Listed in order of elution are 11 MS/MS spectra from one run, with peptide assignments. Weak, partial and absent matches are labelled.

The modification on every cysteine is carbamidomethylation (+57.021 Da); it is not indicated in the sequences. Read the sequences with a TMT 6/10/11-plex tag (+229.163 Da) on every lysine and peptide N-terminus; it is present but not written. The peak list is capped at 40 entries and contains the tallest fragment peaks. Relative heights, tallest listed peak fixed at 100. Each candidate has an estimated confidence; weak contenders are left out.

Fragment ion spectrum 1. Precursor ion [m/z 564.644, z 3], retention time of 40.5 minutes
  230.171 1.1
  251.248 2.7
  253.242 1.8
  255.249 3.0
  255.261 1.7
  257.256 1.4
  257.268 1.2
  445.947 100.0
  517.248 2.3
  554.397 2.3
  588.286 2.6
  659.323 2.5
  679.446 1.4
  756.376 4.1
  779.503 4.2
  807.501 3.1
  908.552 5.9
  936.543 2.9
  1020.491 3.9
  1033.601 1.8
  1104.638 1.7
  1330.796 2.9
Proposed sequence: RPVPQEPAAGGGGGGR
How sure: highly likely
Other candidates: none in contention
Matched intensity: 21%; Bonds covered: 6 of 15
Peak assignments:
  230.171 1.1 = cleaved tag
  251.248 2.7 = unassigned
  253.242 1.8 = unassigned
  255.249 3.0 = unassigned
  255.261 1.7 = unassigned
  257.256 1.4 = unassigned
  257.268 1.2 = unassigned
  445.947 100.0 = unassigned
  517.248 2.3 = y7
  554.397 2.3 = a3
  588.286 2.6 = y8
  659.323 2.5 = y9
  679.446 1.4 = b4
  756.376 4.1 = y10
  779.503 4.2 = unassigned
  807.501 3.1 = b5
  908.552 5.9 = a6
  936.543 2.9 = b6
  1020.491 3.9 = unassigned
  1033.601 1.8 = b7
  1104.638 1.7 = b8
  1330.796 2.9 = unassigned

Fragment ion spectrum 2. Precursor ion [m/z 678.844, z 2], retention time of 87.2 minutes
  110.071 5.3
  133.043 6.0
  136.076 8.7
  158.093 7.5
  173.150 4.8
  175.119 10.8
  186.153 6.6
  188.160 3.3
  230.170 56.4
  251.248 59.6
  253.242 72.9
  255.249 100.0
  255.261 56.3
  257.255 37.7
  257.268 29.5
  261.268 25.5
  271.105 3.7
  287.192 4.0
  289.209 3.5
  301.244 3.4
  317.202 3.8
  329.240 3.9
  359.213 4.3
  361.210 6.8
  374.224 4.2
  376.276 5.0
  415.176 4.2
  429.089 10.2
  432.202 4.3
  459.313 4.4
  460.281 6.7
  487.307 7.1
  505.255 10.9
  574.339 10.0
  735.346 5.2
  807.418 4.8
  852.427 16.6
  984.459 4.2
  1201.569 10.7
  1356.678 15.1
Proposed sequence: SGLSYDCIGR
How sure: highly likely
Other candidates: none in contention
Matched intensity: 25%; Bonds covered: 6 of 9
Peak assignments:
  110.071 5.3 = unassigned
  133.043 6.0 = Imm-C(cam)
  136.076 8.7 = Imm-Y
  158.093 7.5 = y1-NH3
  173.150 4.8 = unassigned
  175.119 10.8 = y1
  186.153 6.6 = unassigned
  188.160 3.3 = unassigned
  230.170 56.4 = cleaved tag
  251.248 59.6 = unassigned
  253.242 72.9 = unassigned
  255.249 100.0 = unassigned
  255.261 56.3 = unassigned
  257.255 37.7 = unassigned
  257.268 29.5 = unassigned
  261.268 25.5 = unassigned
  271.105 3.7 = unassigned
  287.192 4.0 = unassigned
  289.209 3.5 = a1
  301.244 3.4 = unassigned
  317.202 3.8 = b1
  329.240 3.9 = unassigned
  359.213 4.3 = unassigned
  361.210 6.8 = unassigned
  374.224 4.2 = b2
  376.276 5.0 = unassigned
  415.176 4.2 = unassigned
  429.089 10.2 = unassigned
  432.202 4.3 = unassigned
  459.313 4.4 = a3
  460.281 6.7 = unassigned
  487.307 7.1 = b3
  505.255 10.9 = y4
  574.339 10.0 = b4
  735.346 5.2 = unassigned
  807.418 4.8 = unassigned
  852.427 16.6 = b6
  984.459 4.2 = unassigned
  1201.569 10.7 = unassigned
  1356.678 15.1 = parent

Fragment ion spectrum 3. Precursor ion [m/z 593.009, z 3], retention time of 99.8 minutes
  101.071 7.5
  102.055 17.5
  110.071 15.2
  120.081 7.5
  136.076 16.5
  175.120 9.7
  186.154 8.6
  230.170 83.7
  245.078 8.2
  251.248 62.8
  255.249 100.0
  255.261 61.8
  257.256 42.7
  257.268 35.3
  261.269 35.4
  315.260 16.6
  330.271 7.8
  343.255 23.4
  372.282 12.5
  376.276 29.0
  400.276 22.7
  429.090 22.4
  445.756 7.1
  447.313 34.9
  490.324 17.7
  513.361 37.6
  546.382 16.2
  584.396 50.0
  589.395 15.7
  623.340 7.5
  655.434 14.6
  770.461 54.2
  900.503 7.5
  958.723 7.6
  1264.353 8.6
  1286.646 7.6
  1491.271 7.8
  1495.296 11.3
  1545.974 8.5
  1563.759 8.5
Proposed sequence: GILAADESTGSVAK
How sure: almost certain
Other candidates: none in contention
Matched intensity: 38%; Bonds covered: 8 of 13
Peak assignments:
  101.071 7.5 = unassigned
  102.055 17.5 = Imm-E
  110.071 15.2 = unassigned
  120.081 7.5 = unassigned
  136.076 16.5 = unassigned
  175.120 9.7 = unassigned
  186.154 8.6 = unassigned
  230.170 83.7 = cleaved tag
  245.078 8.2 = unassigned
  251.248 62.8 = unassigned
  255.249 100.0 = unassigned
  255.261 61.8 = unassigned
  257.256 42.7 = unassigned
  257.268 35.3 = unassigned
  261.269 35.4 = unassigned
  315.260 16.6 = unassigned
  330.271 7.8 = unassigned
  343.255 23.4 = unassigned
  372.282 12.5 = a2
  376.276 29.0 = y1
  400.276 22.7 = b2
  429.090 22.4 = unassigned
  445.756 7.1 = unassigned
  447.313 34.9 = y2
  490.324 17.7 = unassigned
  513.361 37.6 = b3
  546.382 16.2 = y3
  584.396 50.0 = b4
  589.395 15.7 = unassigned
  623.340 7.5 = unassigned
  655.434 14.6 = b5
  770.461 54.2 = b6
  900.503 7.5 = unassigned
  958.723 7.6 = unassigned
  1264.353 8.6 = unassigned
  1286.646 7.6 = unassigned
  1491.271 7.8 = unassigned
  1495.296 11.3 = unassigned
  1545.974 8.5 = unassigned
  1563.759 8.5 = unassigned

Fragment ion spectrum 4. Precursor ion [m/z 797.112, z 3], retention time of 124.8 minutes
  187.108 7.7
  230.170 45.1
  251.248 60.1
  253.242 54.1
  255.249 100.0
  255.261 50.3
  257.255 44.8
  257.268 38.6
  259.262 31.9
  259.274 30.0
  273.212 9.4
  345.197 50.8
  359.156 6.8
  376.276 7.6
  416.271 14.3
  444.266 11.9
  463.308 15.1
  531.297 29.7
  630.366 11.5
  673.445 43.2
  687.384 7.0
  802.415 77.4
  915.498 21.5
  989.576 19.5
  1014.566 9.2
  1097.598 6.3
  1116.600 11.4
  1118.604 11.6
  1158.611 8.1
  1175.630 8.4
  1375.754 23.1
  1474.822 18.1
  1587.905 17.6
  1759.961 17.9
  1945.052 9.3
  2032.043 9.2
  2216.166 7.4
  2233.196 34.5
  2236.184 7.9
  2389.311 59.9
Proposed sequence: DVSVGDIVTVGECRPLSK
How sure: almost certain
Other candidates: none in contention
Matched intensity: 51%; Bonds covered: 13 of 17
Peak assignments:
  187.108 7.7 = VS internal
  230.170 45.1 = cleaved tag
  251.248 60.1 = unassigned
  253.242 54.1 = unassigned
  255.249 100.0 = unassigned
  255.261 50.3 = unassigned
  257.255 44.8 = unassigned
  257.268 38.6 = unassigned
  259.262 31.9 = unassigned
  259.274 30.0 = unassigned
  273.212 9.4 = unassigned
  345.197 50.8 = b1
  359.156 6.8 = SVGD internal
  376.276 7.6 = y1
  416.271 14.3 = a2
  444.266 11.9 = b2
  463.308 15.1 = y2
  531.297 29.7 = b3
  630.366 11.5 = b4
  673.445 43.2 = y4
  687.384 7.0 = b5
  802.415 77.4 = b6
  915.498 21.5 = b7
  989.576 19.5 = y6
  1014.566 9.2 = b8
  1097.598 6.3 = b9-H2O
  1116.600 11.4 = unassigned
  1118.604 11.6 = unassigned
  1158.611 8.1 = y8-NH3
  1175.630 8.4 = y8
  1375.754 23.1 = y10
  1474.822 18.1 = y11
  1587.905 17.6 = y12
  1759.961 17.9 = y14
  1945.052 9.3 = unassigned
  2032.043 9.2 = unassigned
  2216.166 7.4 = unassigned
  2233.196 34.5 = unassigned
  2236.184 7.9 = unassigned
  2389.311 59.9 = parent

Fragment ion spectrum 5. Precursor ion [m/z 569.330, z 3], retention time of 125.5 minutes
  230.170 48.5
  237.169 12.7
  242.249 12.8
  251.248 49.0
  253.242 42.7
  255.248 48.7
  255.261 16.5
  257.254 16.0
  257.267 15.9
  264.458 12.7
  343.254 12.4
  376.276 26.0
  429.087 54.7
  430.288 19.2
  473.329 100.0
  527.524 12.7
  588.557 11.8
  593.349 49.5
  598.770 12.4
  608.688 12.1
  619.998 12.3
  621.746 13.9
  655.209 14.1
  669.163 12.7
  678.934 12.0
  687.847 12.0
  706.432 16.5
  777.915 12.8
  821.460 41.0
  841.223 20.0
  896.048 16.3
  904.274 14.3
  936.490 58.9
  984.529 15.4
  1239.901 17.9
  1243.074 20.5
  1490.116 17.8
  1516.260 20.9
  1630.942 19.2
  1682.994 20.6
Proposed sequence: LSYLDDPTVPK
How sure: almost certain
Other candidates: none in contention
Matched intensity: 39%; Bonds covered: 8 of 10
Peak assignments:
  230.170 48.5 = cleaved tag
  237.169 12.7 = y2^2+
  242.249 12.8 = unassigned
  251.248 49.0 = unassigned
  253.242 42.7 = unassigned
  255.248 48.7 = unassigned
  255.261 16.5 = unassigned
  257.254 16.0 = unassigned
  257.267 15.9 = unassigned
  264.458 12.7 = unassigned
  343.254 12.4 = b1
  376.276 26.0 = y1
  429.087 54.7 = unassigned
  430.288 19.2 = b2
  473.329 100.0 = y2
  527.524 12.7 = unassigned
  588.557 11.8 = unassigned
  593.349 49.5 = b3
  598.770 12.4 = unassigned
  608.688 12.1 = unassigned
  619.998 12.3 = unassigned
  621.746 13.9 = unassigned
  655.209 14.1 = unassigned
  669.163 12.7 = unassigned
  678.934 12.0 = unassigned
  687.847 12.0 = unassigned
  706.432 16.5 = b4
  777.915 12.8 = unassigned
  821.460 41.0 = b5
  841.223 20.0 = unassigned
  896.048 16.3 = unassigned
  904.274 14.3 = unassigned
  936.490 58.9 = b6
  984.529 15.4 = unassigned
  1239.901 17.9 = unassigned
  1243.074 20.5 = unassigned
  1490.116 17.8 = unassigned
  1516.260 20.9 = unassigned
  1630.942 19.2 = unassigned
  1682.994 20.6 = unassigned

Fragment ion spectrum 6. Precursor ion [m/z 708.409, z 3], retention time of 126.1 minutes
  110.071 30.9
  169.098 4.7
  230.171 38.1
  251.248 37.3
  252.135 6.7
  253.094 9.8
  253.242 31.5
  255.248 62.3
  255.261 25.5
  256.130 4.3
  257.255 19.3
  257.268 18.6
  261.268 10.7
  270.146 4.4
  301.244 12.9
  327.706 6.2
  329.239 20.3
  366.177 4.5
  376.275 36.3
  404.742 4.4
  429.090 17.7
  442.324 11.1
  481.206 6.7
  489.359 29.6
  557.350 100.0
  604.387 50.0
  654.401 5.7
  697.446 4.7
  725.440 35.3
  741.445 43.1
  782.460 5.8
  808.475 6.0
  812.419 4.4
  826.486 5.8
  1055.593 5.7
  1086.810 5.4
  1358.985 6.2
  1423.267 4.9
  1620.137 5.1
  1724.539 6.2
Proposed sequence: VIDPATATGVDLHDIK
How sure: almost certain
Other candidates: none in contention
Matched intensity: 63%; Bonds covered: 11 of 15
Peak assignments:
  110.071 30.9 = Imm-H
  169.098 4.7 = PA internal
  230.171 38.1 = cleaved tag
  251.248 37.3 = unassigned
  252.135 6.7 = PAT-H2O internal
  253.094 9.8 = HD internal
  253.242 31.5 = unassigned
  255.248 62.3 = unassigned
  255.261 25.5 = unassigned
  256.130 4.3 = unassigned
  257.255 19.3 = unassigned
  257.268 18.6 = unassigned
  261.268 10.7 = unassigned
  270.146 4.4 = PAT internal
  301.244 12.9 = a1
  327.706 6.2 = unassigned
  329.239 20.3 = b1
  366.177 4.5 = DLH internal
  376.275 36.3 = y1
  404.742 4.4 = unassigned
  429.090 17.7 = unassigned
  442.324 11.1 = b2
  481.206 6.7 = DLHD internal
  489.359 29.6 = y2
  557.350 100.0 = b3
  604.387 50.0 = y3
  654.401 5.7 = b4
  697.446 4.7 = a5
  725.440 35.3 = b5
  741.445 43.1 = y4
  782.460 5.8 = unassigned
  808.475 6.0 = b6-H2O
  812.419 4.4 = unassigned
  826.486 5.8 = b6
  1055.593 5.7 = b9
  1086.810 5.4 = unassigned
  1358.985 6.2 = unassigned
  1423.267 4.9 = unassigned
  1620.137 5.1 = unassigned
  1724.539 6.2 = unassigned

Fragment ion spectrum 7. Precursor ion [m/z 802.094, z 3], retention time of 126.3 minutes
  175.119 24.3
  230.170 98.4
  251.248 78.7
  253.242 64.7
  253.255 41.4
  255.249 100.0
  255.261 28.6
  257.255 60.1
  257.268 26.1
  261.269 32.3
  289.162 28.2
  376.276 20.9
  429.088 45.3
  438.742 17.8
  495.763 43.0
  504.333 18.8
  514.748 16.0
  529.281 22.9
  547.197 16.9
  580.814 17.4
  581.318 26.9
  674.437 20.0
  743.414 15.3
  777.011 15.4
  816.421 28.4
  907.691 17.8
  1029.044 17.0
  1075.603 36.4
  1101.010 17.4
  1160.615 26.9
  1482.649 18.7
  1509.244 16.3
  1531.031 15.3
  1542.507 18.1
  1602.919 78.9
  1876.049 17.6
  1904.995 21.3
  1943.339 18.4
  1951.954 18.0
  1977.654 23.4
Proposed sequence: RPYTENLGLESVGIELDNR
How sure: more likely than not
Other candidates: none in contention
Peak assignments:
  175.119 24.3 = y1
  230.170 98.4 = cleaved tag
  251.248 78.7 = unassigned
  253.242 64.7 = unassigned
  253.255 41.4 = unassigned
  255.249 100.0 = unassigned
  255.261 28.6 = unassigned
  257.255 60.1 = unassigned
  257.268 26.1 = unassigned
  261.269 32.3 = unassigned
  289.162 28.2 = y2
  376.276 20.9 = unassigned
  429.088 45.3 = unassigned
  438.742 17.8 = b5^2+
  495.763 43.0 = b6^2+
  504.333 18.8 = unassigned
  514.748 16.0 = unassigned
  529.281 22.9 = unassigned
  547.197 16.9 = unassigned
  580.814 17.4 = b8^2+
  581.318 26.9 = unassigned
  674.437 20.0 = unassigned
  743.414 15.3 = unassigned
  777.011 15.4 = unassigned
  816.421 28.4 = y7
  907.691 17.8 = unassigned
  1029.044 17.0 = unassigned
  1075.603 36.4 = unassigned
  1101.010 17.4 = unassigned
  1160.615 26.9 = b8
  1482.649 18.7 = unassigned
  1509.244 16.3 = unassigned
  1531.031 15.3 = unassigned
  1542.507 18.1 = unassigned
  1602.919 78.9 = unassigned
  1876.049 17.6 = unassigned
  1904.995 21.3 = unassigned
  1943.339 18.4 = unassigned
  1951.954 18.0 = unassigned
  1977.654 23.4 = unassigned

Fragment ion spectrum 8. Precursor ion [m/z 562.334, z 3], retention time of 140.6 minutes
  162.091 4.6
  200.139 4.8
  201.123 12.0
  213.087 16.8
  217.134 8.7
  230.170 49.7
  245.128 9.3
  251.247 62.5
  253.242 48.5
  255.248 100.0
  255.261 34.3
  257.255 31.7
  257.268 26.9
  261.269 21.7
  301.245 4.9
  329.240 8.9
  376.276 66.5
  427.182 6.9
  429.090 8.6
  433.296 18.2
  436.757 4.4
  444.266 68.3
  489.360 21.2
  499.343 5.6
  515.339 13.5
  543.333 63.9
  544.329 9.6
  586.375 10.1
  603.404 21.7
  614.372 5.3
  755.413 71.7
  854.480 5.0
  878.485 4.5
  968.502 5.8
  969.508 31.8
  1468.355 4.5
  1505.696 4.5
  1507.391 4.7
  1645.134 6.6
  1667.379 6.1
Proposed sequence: VDVPDVDLNLK
How sure: almost certain
Other candidates: none in contention
Matched intensity: 50%; Bonds covered: 9 of 10
Peak assignments:
  162.091 4.6 = unassigned
  200.139 4.8 = unassigned
  201.123 12.0 = unassigned
  213.087 16.8 = PD internal
  217.134 8.7 = unassigned
  230.170 49.7 = cleaved tag
  245.128 9.3 = unassigned
  251.247 62.5 = unassigned
  253.242 48.5 = unassigned
  255.248 100.0 = unassigned
  255.261 34.3 = unassigned
  257.255 31.7 = unassigned
  257.268 26.9 = unassigned
  261.269 21.7 = unassigned
  301.245 4.9 = a1
  329.240 8.9 = b1
  376.276 66.5 = y1
  427.182 6.9 = DVPD internal
  429.090 8.6 = unassigned
  433.296 18.2 = unassigned
  436.757 4.4 = unassigned
  444.266 68.3 = b2
  489.360 21.2 = y2
  499.343 5.6 = unassigned
  515.339 13.5 = a3
  543.333 63.9 = b3
  544.329 9.6 = unassigned
  586.375 10.1 = y3-NH3
  603.404 21.7 = y3
  614.372 5.3 = unassigned
  755.413 71.7 = b5
  854.480 5.0 = b6
  878.485 4.5 = unassigned
  968.502 5.8 = unassigned
  969.508 31.8 = b7
  1468.355 4.5 = unassigned
  1505.696 4.5 = unassigned
  1507.391 4.7 = unassigned
  1645.134 6.6 = unassigned
  1667.379 6.1 = unassigned

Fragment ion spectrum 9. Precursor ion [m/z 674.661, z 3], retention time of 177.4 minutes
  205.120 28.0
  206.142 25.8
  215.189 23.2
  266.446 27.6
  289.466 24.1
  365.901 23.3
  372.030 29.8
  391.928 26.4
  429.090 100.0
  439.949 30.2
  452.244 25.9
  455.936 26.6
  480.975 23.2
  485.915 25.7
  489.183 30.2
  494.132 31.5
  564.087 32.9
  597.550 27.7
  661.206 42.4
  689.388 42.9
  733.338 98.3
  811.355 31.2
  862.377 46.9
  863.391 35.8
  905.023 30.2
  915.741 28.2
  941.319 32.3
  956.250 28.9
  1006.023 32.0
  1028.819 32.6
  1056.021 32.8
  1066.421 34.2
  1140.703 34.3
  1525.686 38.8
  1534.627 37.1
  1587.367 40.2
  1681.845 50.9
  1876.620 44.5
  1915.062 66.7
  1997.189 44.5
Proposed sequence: DLCDELALVDVMEDR
How sure: about even
Other candidates: none in contention
Peak assignments:
  205.120 28.0 = unassigned
  206.142 25.8 = unassigned
  215.189 23.2 = unassigned
  266.446 27.6 = unassigned
  289.466 24.1 = unassigned
  365.901 23.3 = unassigned
  372.030 29.8 = unassigned
  391.928 26.4 = unassigned
  429.090 100.0 = unassigned
  439.949 30.2 = unassigned
  452.244 25.9 = unassigned
  455.936 26.6 = unassigned
  480.975 23.2 = unassigned
  485.915 25.7 = unassigned
  489.183 30.2 = unassigned
  494.132 31.5 = unassigned
  564.087 32.9 = unassigned
  597.550 27.7 = unassigned
  661.206 42.4 = unassigned
  689.388 42.9 = unassigned
  733.338 98.3 = b4
  811.355 31.2 = unassigned
  862.377 46.9 = b5
  863.391 35.8 = y7
  905.023 30.2 = unassigned
  915.741 28.2 = unassigned
  941.319 32.3 = unassigned
  956.250 28.9 = unassigned
  1006.023 32.0 = unassigned
  1028.819 32.6 = unassigned
  1056.021 32.8 = unassigned
  1066.421 34.2 = unassigned
  1140.703 34.3 = unassigned
  1525.686 38.8 = unassigned
  1534.627 37.1 = unassigned
  1587.367 40.2 = unassigned
  1681.845 50.9 = unassigned
  1876.620 44.5 = unassigned
  1915.062 66.7 = unassigned
  1997.189 44.5 = unassigned

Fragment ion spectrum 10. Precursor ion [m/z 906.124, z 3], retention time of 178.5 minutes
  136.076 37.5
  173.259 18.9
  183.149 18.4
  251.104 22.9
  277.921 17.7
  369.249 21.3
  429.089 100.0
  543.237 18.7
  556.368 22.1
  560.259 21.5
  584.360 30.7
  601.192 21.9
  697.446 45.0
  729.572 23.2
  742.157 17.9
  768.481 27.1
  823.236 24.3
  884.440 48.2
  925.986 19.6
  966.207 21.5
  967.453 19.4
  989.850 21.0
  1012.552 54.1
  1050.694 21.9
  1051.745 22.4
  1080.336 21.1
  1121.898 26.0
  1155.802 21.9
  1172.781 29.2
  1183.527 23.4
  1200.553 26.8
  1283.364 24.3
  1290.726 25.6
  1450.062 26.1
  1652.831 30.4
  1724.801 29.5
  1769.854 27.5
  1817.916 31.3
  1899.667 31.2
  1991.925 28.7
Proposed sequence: GPTVLAEDYLDIMGQPINPQCR
How sure: highly likely
Other candidates: none in contention
Matched intensity: 32%; Bonds covered: 7 of 21
Peak assignments:
  136.076 37.5 = Imm-Y
  173.259 18.9 = unassigned
  183.149 18.4 = unassigned
  251.104 22.9 = unassigned
  277.921 17.7 = unassigned
  369.249 21.3 = unassigned
  429.089 100.0 = unassigned
  543.237 18.7 = y4-NH3
  556.368 22.1 = a4
  560.259 21.5 = y4
  584.360 30.7 = b4
  601.192 21.9 = unassigned
  697.446 45.0 = b5
  729.572 23.2 = unassigned
  742.157 17.9 = unassigned
  768.481 27.1 = b6
  823.236 24.3 = unassigned
  884.440 48.2 = y7
  925.986 19.6 = unassigned
  966.207 21.5 = unassigned
  967.453 19.4 = unassigned
  989.850 21.0 = unassigned
  1012.552 54.1 = b8
  1050.694 21.9 = unassigned
  1051.745 22.4 = unassigned
  1080.336 21.1 = unassigned
  1121.898 26.0 = unassigned
  1155.802 21.9 = unassigned
  1172.781 29.2 = unassigned
  1183.527 23.4 = y10-NH3
  1200.553 26.8 = y10
  1283.364 24.3 = unassigned
  1290.726 25.6 = unassigned
  1450.062 26.1 = unassigned
  1652.831 30.4 = unassigned
  1724.801 29.5 = unassigned
  1769.854 27.5 = unassigned
  1817.916 31.3 = unassigned
  1899.667 31.2 = unassigned
  1991.925 28.7 = unassigned

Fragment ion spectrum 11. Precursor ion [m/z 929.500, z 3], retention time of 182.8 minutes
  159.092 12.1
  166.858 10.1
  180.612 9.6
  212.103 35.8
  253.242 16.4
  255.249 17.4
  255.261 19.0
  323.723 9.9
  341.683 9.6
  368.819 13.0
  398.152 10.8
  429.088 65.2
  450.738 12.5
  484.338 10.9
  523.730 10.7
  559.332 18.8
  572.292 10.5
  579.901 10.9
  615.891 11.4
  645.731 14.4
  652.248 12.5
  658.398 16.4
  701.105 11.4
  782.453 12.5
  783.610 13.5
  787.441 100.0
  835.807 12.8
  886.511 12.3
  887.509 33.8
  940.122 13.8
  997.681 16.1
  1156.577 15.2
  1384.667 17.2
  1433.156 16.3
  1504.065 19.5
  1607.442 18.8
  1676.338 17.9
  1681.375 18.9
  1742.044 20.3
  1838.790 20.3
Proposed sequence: ETVVEVPNITWDDIGGLEDVK
How sure: about even
Other candidates: none in contention
Peak assignments:
  159.092 12.1 = Imm-W
  166.858 10.1 = unassigned
  180.612 9.6 = unassigned
  212.103 35.8 = unassigned
  253.242 16.4 = unassigned
  255.249 17.4 = unassigned
  255.261 19.0 = unassigned
  323.723 9.9 = unassigned
  341.683 9.6 = unassigned
  368.819 13.0 = unassigned
  398.152 10.8 = unassigned
  429.088 65.2 = unassigned
  450.738 12.5 = unassigned
  484.338 10.9 = unassigned
  523.730 10.7 = unassigned
  559.332 18.8 = b3
  572.292 10.5 = unassigned
  579.901 10.9 = unassigned
  615.891 11.4 = unassigned
  645.731 14.4 = unassigned
  652.248 12.5 = unassigned
  658.398 16.4 = b4
  701.105 11.4 = unassigned
  782.453 12.5 = unassigned
  783.610 13.5 = unassigned
  787.441 100.0 = b5
  835.807 12.8 = unassigned
  886.511 12.3 = b6
  887.509 33.8 = unassigned
  940.122 13.8 = unassigned
  997.681 16.1 = unassigned
  1156.577 15.2 = unassigned
  1384.667 17.2 = unassigned
  1433.156 16.3 = unassigned
  1504.065 19.5 = unassigned
  1607.442 18.8 = unassigned
  1676.338 17.9 = unassigned
  1681.375 18.9 = unassigned
  1742.044 20.3 = unassigned
  1838.790 20.3 = unassigned

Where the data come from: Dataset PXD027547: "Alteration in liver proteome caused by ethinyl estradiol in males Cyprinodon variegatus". Sample from Cyprinodon variegatus. The sample: run type: fraction series; material: liver; sex: male; TMT mix: 5 ethinyl estradiol 100 ng/L pools and 5 solvent control (DMSO) pools; time: 7 days exposure. The digest was prepared with trypsin. The spectra were recorded on LTQ Orbitrap Elite.